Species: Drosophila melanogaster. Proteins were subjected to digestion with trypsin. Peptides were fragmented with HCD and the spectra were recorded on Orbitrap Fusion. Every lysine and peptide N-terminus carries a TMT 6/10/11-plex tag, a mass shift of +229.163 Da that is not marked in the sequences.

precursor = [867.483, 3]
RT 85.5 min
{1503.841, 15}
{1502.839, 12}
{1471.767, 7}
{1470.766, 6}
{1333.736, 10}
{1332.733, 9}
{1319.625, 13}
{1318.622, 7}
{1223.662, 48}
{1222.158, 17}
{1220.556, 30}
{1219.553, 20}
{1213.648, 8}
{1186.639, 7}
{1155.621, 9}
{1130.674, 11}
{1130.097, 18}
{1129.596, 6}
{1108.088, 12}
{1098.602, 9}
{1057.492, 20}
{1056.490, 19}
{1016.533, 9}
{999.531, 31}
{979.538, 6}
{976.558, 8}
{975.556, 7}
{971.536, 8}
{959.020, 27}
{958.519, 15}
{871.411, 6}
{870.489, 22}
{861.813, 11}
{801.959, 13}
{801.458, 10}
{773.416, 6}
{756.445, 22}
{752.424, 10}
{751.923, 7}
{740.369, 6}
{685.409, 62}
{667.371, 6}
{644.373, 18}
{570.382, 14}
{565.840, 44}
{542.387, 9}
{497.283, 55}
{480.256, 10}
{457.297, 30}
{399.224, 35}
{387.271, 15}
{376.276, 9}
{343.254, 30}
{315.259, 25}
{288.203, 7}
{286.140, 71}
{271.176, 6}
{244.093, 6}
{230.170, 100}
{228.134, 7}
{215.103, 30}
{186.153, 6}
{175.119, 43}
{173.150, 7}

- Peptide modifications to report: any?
  No, none.

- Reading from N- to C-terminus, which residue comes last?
  Residue: arginine (R).

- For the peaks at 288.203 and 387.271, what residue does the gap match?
  The difference is 99.068, which corresponds to valine (V), residue mass 99.068.

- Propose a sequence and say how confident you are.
  INLDANEVGLSDKEQEVLR
Estimated confidence: high, 99%

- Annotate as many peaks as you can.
  175.119 y1 | 228.134 int(NL) | 230.170 cleaved tag | 244.093 int(NE) | 271.176 y2-NH3 | 286.140 int(EVG) | 288.203 y2 | 315.259 a1 | 343.254 b1 | 387.271 y3 | 399.224 int(EVGL) | 457.297 b2 | 542.387 a3 | 565.840 y7²⁺ | 570.382 b3 | 644.373 y5 | 685.409 b4 | 751.923 y11²⁺ | 752.424 y11²⁺ iso1 | 756.445 b5 | 773.416 y6 | 801.458 y12²⁺ | 801.959 y12²⁺ iso1 | 861.813 precursor-NH3³⁺ | 870.489 b6 | 958.519 y15²⁺ | 959.020 y15²⁺ iso1 | 971.536 a7 | 999.531 b7 | 1098.602 b8 | 1129.596 y18²⁺ | 1130.674 y7 | 1155.621 b9 | 1332.733 y9 | 1333.736 y9 iso1 | 1470.766 b12 | 1471.767 b12 iso1 | 1502.839 y11 | 1503.841 y11 iso1

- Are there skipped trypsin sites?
  1, namely after K13.

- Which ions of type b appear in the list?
  b1, b2, b3, b4, b5, b6, b7, b8, b9 and b12.

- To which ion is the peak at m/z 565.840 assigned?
  The peak at m/z 565.840 is the ion y7²⁺, which here means the last 7 residues (KEQEVLR), charge 2+.

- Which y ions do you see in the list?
  y1, y2, y3, y5, y6, y7, y9, y11, y12, y15 and y18.